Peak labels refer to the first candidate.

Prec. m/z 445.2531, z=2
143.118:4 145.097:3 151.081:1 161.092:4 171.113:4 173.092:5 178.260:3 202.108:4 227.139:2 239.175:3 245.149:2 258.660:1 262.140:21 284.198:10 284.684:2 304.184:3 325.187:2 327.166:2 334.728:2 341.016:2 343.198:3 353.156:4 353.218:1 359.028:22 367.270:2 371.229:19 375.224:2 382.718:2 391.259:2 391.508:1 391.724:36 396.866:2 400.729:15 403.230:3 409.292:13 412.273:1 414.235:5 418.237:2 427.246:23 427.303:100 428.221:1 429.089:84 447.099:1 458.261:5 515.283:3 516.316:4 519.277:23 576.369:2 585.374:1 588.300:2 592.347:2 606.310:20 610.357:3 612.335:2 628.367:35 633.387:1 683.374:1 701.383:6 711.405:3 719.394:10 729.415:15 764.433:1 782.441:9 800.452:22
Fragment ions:
m/z 161.092: y2 +AA
m/z 262.140: y3 +T
m/z 375.224: y4 +L
m/z 519.277: y6 +SG
m/z 606.310: y7 +S
m/z 719.394: y8 +L
m/z 171.113: b2 +AV
m/z 284.198: b3 +L
m/z 371.229: b4 +S
m/z 458.261: b5 +S
m/z 515.283: b6 +G
m/z 628.367: b7 +L
m/z 729.415: b8 +T
m/z 800.452: b9 +A
m/z 414.235: y5-18
m/z 588.300: y7-18
m/z 701.383: y8-18
m/z 353.218: b4-18
m/z 610.357: b7-18
m/z 711.405: b8-18
m/z 782.441: b9-18
m/z 143.118: a2
m/z 343.198: internal GLTA
Ranked matches:
1. AVLSSGLTAA, firm, 99%
Modifications: none | Precursor mass error: +0.0 ppm | Matched intensity: 39% | Bond coverage: 8 of 9 | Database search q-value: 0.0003 | Source protein: Casein kinase II subunit alpha' (CSNK2A2, P19784) | Location: 340-349 | Precursor neutral mass: 888.492 Da | Order not fixed by the main ion series: A1-V2

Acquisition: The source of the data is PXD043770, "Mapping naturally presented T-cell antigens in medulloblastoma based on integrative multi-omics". The analysed material came from Homo sapiens. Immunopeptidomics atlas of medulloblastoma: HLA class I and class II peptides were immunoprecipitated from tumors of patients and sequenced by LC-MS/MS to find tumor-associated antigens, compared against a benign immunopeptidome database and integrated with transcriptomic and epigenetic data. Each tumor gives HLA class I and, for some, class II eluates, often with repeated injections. The samples were not digested with a protease. Peptides were fragmented with CID and the spectra were recorded on Orbitrap Fusion Lumos.